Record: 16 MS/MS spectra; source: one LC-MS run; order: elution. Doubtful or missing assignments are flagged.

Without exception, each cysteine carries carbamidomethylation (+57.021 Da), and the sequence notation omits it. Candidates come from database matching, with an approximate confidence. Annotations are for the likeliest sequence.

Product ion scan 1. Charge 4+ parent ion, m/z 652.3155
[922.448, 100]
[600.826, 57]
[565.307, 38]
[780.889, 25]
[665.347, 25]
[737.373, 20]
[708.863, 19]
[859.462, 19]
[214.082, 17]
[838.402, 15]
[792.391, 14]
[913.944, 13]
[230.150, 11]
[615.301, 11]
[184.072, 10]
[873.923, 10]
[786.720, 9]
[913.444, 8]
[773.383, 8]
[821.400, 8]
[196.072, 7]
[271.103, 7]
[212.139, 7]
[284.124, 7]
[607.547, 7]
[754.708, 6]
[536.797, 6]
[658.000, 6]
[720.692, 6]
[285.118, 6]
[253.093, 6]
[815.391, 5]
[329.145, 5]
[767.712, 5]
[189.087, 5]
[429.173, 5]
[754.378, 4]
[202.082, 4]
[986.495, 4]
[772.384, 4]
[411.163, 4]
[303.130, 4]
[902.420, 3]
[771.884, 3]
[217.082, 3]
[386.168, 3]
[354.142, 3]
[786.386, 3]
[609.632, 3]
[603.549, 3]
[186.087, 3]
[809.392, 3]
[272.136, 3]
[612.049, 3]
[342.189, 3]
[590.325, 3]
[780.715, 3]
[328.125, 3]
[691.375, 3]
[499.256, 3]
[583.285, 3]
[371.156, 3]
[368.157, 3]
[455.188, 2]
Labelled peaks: 922.45 = y19^2+ | 600.83 = y12^2+ | 565.31 = y11^2+ | 780.89 = y16^2+ | 665.35 = y13^2+ | 737.37 = y15^2+ | 708.86 = y14^2+ | 859.46 = y8 | 214.08 = b3-18 | 838.40 = y17^2+ | 792.39 = y25^3+ | 230.15 = int TK | 615.30 = y19^3+ | 184.07 = int SGG-18 | 873.92 = y18^2+ | 913.44 = b11-18 | 773.38 = y24^3+ | 821.40 = y26^3+ | 271.10 = b4-18 | 212.14 = int TK-18 | 284.12 = int PAD | 754.71 = y23^3+ isotope | 536.80 = y10^2+ | 658.00 = y20^3+ | 720.69 = y22^3+ | 189.09 = int TS | 429.17 = b6-18 | 754.38 = y23^3+ | 202.08 = int SGG | 986.50 = y20^2+ | 772.38 = y16-18^2+ isotope | 303.13 = int SGGT | 771.88 = y16-18^2+ | 217.08 = int SE | 186.09 = int AGG | 272.14 = y2-17 | 342.19 = int AGGR | 590.33 = y5 | 328.13 = b5-18 | 691.38 = y6 | 371.16 = int PADS
Assignment: GSSGGTSTKPADSGSEAGGRPATSTLNR (secure)
Modifications: none
Monoisotopic mass: 2605.2328 Da
Protein: Eukaryotic translation initiation factor 4 gamma 1 (EIF4G1, A0A671XZG8)
Protein's organism: Sparus aurata

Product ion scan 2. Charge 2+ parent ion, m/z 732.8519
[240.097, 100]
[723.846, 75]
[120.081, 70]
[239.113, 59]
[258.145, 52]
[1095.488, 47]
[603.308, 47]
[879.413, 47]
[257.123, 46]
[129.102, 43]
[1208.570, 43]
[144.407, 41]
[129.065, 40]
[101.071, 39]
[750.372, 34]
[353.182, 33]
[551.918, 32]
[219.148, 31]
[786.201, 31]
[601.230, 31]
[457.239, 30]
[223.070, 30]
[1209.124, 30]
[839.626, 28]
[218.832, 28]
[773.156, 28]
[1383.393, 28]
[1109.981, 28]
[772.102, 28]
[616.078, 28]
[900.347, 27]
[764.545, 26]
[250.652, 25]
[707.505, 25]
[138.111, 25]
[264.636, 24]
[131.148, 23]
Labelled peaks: 240.10 = b2-17 | 723.85 = p-18^2+ | 120.08 = immonium F | 239.11 = b2-18 | 258.15 = y2-17 | 1095.49 = y9 | 603.31 = y5 | 879.41 = y7 | 257.12 = b2 | 129.10 = y1-18 | 1208.57 = y10 | 101.07 = a1 | 750.37 = y6 | 353.18 = b3-17 | 457.24 = b4
Assignment: QQLSEEFEQAQK (secure)
Modifications: none
Monoisotopic mass: 1463.6892 Da
Protein: Ribosome binding protein 1a (RRBP1, A0A671YV38)
Protein's organism: Sparus aurata

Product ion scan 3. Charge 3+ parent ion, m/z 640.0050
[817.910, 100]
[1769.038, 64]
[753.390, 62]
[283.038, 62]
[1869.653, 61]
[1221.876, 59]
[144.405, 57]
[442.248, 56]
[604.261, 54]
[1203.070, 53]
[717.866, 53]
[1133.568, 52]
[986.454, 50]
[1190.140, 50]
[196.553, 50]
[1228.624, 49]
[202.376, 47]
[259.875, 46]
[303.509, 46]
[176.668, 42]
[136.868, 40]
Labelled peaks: 817.91 = y14^2+ | 753.39 = y6 | 717.87 = y12^2+
Assignment: GILEAPDRLEAAESYRK (uncertain)

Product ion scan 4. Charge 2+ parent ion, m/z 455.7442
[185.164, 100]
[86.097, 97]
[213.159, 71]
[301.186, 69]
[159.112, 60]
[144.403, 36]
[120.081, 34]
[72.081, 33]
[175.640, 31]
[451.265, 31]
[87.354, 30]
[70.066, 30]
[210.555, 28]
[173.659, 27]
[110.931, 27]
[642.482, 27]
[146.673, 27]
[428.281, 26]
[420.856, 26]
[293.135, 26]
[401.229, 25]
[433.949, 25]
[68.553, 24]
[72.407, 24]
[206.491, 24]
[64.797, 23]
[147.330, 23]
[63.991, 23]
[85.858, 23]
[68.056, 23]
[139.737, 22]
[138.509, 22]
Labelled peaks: 185.16 = a2 | 86.10 = immonium L/I | 213.16 = b2 | 72.08 = immonium V | 451.27 = y3
Assignment: IVSCYLR (probable)
Modifications: only the fixed ones
Monoisotopic mass: 909.4742 Da
Protein: Inositol-pentakisphosphate 2-kinase (IPPK, A0A671XZV4)
Protein's organism: Sparus aurata

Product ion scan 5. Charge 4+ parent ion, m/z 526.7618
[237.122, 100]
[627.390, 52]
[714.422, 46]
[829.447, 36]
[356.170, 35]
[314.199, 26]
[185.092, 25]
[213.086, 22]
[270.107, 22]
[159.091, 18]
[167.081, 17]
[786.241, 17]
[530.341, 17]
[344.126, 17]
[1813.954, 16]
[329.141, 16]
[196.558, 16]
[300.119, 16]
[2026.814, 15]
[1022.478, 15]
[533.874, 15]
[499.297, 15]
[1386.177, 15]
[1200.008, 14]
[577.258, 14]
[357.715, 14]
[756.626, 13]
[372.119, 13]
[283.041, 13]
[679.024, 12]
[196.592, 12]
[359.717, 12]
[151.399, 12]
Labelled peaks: 237.12 = a2 | 627.39 = y5 | 714.42 = y6 | 829.45 = y7 | 356.17 = int FAH | 314.20 = y5^2+ | 185.09 = int SP | 213.09 = int PD | 270.11 = int GPD | 159.09 = immonium W | 167.08 = int SP-18 | 530.34 = y4 | 300.12 = int PDS | 357.72 = y6^2+
Assignment: TYFAHWSDLGPDSPQVRK (uncertain)

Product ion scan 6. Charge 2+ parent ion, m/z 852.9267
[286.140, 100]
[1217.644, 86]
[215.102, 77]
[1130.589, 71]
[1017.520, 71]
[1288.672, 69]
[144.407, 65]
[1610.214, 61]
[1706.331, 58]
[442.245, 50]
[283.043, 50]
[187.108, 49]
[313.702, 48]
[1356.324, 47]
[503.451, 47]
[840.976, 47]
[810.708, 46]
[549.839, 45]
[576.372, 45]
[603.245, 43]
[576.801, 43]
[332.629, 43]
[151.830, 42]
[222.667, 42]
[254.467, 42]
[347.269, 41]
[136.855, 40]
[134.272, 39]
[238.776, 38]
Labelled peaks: 286.14 = b3 | 1217.64 = y11 | 215.10 = b2 | 1017.52 = y9 | 1288.67 = y12 | 187.11 = a2
Assignment: DVAMASLAQAVEDEKK (probable)
Modifications: none
Monoisotopic mass: 1703.8400 Da

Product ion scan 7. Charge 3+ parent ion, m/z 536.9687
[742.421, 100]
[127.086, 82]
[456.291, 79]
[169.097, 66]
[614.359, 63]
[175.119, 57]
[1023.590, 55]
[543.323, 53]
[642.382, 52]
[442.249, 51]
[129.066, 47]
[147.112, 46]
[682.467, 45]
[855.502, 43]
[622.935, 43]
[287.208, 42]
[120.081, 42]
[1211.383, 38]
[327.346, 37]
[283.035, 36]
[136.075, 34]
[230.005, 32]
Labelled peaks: 742.42 = y8 | 456.29 = y4 | 614.36 = y6 | 175.12 = y1 | 1023.59 = y11 | 543.32 = y5 | 855.50 = y9
Assignment: VIGNMAPALGAASPALR (probable)
Modifications: none
Monoisotopic mass: 1607.8817 Da

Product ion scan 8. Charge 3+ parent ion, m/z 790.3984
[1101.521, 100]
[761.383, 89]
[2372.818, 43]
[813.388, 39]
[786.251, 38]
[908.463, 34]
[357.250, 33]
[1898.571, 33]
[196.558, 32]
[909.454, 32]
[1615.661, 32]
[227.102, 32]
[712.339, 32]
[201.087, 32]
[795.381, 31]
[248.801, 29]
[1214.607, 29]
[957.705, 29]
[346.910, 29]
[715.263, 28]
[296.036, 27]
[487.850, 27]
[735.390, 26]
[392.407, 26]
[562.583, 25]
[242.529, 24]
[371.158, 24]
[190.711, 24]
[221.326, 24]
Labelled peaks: 1101.52 = y9 | 761.38 = y6 | 813.39 = b7 | 908.46 = b8-18 | 909.45 = b8-17 | 712.34 = b6 | 795.38 = b7-18 | 1214.61 = y10
Assignment: DAHQFLTITQIPENPPEYQK (probable)
Modifications: none
Monoisotopic mass: 2368.1699 Da
Protein: Terpene cyclase/mutase family member (LSS, A0A671UA05)
Protein's organism: Sparus aurata

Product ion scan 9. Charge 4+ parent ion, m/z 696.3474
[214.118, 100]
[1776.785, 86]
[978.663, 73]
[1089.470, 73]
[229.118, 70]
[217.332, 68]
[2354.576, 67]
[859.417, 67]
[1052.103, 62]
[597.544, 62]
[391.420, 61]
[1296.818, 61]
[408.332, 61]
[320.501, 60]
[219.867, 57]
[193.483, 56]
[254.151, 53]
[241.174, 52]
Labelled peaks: 214.12 = b2 | 1089.47 = y9 | 859.42 = y7
Assignment: NVQTVWDRLPQEVKDDYGTEYVK (uncertain)

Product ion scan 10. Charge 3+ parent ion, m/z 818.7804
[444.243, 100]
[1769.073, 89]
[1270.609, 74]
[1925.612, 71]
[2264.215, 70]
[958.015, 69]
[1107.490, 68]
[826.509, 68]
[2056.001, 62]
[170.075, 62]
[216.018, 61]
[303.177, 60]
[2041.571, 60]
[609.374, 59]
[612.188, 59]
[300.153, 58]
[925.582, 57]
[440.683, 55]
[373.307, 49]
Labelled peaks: 444.24 = y4 | 958.02 = y18^2+ | 826.51 = y7 | 925.58 = y8
Assignment: GIVGVNSFGFGGSNVHVILRPAEK (uncertain)

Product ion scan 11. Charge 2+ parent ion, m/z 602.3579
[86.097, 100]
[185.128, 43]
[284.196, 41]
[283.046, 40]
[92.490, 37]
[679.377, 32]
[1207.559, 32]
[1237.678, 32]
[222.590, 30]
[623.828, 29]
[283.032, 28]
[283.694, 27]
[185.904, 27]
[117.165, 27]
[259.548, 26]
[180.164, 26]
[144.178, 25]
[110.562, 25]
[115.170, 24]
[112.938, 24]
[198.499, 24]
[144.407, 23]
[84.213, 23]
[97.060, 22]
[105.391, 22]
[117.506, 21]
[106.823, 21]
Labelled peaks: 86.10 = immonium L/I | 185.13 = b2 | 284.20 = b3 | 679.38 = y7
Assignment: LAVAGILGYAAGK (probable)
Modifications: none
Monoisotopic mass: 1202.7023 Da
Protein: OCIA domain containing 2 (OCIAD2, A0A671YB54)
Protein's organism: Sparus aurata

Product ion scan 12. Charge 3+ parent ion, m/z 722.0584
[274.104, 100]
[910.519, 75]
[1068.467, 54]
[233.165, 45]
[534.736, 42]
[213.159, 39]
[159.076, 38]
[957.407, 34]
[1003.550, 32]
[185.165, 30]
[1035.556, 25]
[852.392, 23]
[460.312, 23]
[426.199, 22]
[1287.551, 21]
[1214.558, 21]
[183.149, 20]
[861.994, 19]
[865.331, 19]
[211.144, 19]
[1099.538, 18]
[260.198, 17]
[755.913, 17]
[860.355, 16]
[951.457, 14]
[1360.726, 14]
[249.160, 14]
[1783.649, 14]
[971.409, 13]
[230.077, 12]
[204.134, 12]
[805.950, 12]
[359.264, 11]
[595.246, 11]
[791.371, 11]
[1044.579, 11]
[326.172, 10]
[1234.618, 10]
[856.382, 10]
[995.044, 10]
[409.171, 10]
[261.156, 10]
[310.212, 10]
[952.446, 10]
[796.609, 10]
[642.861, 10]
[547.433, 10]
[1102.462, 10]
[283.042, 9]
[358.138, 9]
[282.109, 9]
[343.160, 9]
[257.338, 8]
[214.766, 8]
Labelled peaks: 274.10 = b3 | 910.52 = y17^2+ | 159.08 = b2 | 1003.55 = y19^2+ | 460.31 = y4 | 861.99 = y16^2+ | 260.20 = y2 | 755.91 = y14^2+ | 359.26 = y3 | 326.17 = int PLD | 995.04 = y19-17^2+ | 310.21 = int PLV
Assignment: SADAPLVVRPDSGNPLDTVLK (probable)
Modifications: none
Monoisotopic mass: 2163.1535 Da
Protein: Nicotinamide phosphoribosyltransferase (NAMPT, A0A671Z1Z0)
Protein's organism: Sparus aurata

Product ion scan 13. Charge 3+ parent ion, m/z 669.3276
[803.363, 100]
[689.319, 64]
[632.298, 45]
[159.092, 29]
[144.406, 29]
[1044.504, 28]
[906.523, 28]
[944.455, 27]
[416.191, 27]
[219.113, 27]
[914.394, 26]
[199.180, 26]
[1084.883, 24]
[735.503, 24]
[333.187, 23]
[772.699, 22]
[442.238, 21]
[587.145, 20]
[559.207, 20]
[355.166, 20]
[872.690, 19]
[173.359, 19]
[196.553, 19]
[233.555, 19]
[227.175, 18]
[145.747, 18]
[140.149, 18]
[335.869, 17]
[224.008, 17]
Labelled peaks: 803.36 = y8 | 689.32 = y7 | 632.30 = y6 | 159.09 = immonium W | 1044.50 = y10 | 944.46 = b9-18 | 416.19 = b4-18 | 219.11 = b2 | 914.39 = y9-17 | 333.19 = y3
Assignment: AFNTLSAWALQNGPSDASR (probable)
Modifications: none
Monoisotopic mass: 2004.9654 Da
Protein: STEAP family member 4 (STEAP4, A0A671TTR3)
Protein's organism: Sparus aurata

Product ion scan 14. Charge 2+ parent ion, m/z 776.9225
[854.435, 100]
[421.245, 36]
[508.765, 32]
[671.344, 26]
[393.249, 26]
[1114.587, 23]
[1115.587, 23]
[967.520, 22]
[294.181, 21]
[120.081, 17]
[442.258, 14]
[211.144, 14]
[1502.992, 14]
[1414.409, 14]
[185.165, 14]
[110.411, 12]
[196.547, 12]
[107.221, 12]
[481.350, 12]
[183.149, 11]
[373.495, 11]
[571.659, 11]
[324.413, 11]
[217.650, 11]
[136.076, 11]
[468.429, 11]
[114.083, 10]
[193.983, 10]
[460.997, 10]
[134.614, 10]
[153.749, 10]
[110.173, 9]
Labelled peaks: 854.44 = y8 | 421.25 = b4-18 | 1114.59 = y10 | 1115.59 = y10 isotope | 967.52 = y9 | 120.08 = immonium F
Assignment: EPLVFLPLPDAEGR (uncertain)

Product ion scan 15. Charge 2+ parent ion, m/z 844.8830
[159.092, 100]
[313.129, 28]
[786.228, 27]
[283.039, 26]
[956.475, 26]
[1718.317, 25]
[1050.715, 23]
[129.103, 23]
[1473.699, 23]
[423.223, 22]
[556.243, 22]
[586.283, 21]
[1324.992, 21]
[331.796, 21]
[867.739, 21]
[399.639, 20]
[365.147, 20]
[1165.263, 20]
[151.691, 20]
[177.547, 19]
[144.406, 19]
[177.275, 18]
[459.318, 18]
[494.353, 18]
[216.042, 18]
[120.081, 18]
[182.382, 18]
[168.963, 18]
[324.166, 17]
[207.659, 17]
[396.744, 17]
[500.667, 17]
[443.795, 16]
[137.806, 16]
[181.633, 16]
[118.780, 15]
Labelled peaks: 159.09 = immonium W | 313.13 = b3-18 | 956.48 = y8 | 129.10 = y1-18 | 423.22 = y3 | 586.28 = y4 | 120.08 = immonium F
Assignment: GSWESWIDAAYFEK (uncertain)

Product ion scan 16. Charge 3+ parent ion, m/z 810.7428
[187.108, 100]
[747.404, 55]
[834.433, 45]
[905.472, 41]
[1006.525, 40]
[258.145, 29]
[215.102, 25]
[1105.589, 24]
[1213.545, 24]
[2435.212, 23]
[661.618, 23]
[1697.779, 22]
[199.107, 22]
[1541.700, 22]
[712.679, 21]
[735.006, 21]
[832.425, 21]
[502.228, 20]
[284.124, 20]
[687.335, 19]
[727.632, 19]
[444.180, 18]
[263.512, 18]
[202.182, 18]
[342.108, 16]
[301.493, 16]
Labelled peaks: 187.11 = a2 | 747.40 = y6 | 834.43 = y7 | 905.47 = y8 | 1006.53 = y9 | 258.15 = y2-17 | 215.10 = b2 | 1105.59 = y10 | 284.12 = b3-18
Assignment: DVSFDLTISEFAVTASPEVFQK (probable)
Modifications: none
Monoisotopic mass: 2429.2002 Da
Protein: Protein disulfide-isomerase (LOC115582785, A0A671XCS0)
Protein's organism: Sparus aurata

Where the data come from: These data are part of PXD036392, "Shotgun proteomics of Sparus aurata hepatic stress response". Sample from Sparus aurata. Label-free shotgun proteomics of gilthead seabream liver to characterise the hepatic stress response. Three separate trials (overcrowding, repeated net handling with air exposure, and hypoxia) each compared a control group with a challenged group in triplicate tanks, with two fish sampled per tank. Experimental condition: material: liver; trial: overcrowding; time: 54 days. Digest: trypsin. Source instrument: Q Exactive.